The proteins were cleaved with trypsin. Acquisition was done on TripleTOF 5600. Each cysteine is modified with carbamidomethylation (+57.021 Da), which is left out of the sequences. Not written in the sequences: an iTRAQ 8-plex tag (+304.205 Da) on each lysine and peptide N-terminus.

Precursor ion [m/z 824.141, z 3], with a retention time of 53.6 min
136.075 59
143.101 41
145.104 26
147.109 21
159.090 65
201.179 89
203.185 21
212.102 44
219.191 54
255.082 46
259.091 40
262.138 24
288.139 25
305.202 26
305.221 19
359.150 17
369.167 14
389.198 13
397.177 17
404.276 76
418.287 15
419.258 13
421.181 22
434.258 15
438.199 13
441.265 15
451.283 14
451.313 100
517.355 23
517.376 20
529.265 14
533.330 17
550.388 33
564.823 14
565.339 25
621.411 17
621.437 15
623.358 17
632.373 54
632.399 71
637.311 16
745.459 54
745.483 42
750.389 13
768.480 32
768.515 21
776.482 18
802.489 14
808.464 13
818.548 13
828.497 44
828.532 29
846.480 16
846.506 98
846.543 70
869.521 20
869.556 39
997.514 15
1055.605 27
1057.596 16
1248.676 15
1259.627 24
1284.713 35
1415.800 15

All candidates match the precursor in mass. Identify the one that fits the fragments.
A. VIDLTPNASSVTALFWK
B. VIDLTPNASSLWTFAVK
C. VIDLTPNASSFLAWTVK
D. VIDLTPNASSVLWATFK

Candidate B.

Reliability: 99%
Ion assignments:
mz,ion
159.090,Imm-W
404.276,b1
451.313,y1
517.355,b2
550.388,y2
621.411,y3
632.399,b3
745.483,b4
768.480,y4
828.497,b5-H2O
846.506,b5
869.556,y5
1055.605,y6
1057.596,b7
1284.713,b10-H2O
1415.800,b11